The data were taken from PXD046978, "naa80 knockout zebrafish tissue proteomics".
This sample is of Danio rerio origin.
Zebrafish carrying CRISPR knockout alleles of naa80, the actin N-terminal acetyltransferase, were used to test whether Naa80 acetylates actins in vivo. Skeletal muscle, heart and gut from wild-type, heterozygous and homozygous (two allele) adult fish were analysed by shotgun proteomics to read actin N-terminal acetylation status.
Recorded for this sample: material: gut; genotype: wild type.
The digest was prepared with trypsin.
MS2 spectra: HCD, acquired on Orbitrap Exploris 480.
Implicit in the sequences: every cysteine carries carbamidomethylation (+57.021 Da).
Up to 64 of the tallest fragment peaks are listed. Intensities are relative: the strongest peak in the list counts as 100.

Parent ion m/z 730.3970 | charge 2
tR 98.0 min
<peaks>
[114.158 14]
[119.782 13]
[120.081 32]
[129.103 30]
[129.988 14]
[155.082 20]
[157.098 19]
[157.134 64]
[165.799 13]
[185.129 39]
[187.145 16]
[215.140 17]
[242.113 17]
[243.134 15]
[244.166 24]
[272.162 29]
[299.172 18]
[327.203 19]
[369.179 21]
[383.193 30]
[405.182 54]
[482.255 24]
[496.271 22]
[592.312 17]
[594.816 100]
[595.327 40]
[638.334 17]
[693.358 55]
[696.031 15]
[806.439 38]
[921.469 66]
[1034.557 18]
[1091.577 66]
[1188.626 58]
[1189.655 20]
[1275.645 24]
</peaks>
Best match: AISPGLDITFSNPK
Confidence: 99%
Modifications: none; Molecular formula: C66H106N16O21; Calculated monoisotopic mass: 1458.7718 Da; Explained intensity: 71%; Backbone bonds with an ion: 9 of 13; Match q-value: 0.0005; From protein: Protein O-GlcNAcase (ogal, A0AC58GU75); Residues: 84-97
Peak identities: immonium F = 120.08, y1-H2O = 129.10, PG internal = 155.08, a2 = 157.13, b2 = 185.13, IT-CO internal = 187.15, IT internal = 215.14, SPG internal = 242.11, y2 = 244.17, b3 = 272.16, PGLD internal = 383.19, y5 = 592.31, y11++ = 594.82, y12++ = 638.33, y6 = 693.36, y7 = 806.44, y8 = 921.47, y9 = 1034.56, y10 = 1091.58, y11 = 1188.63, y12 = 1275.65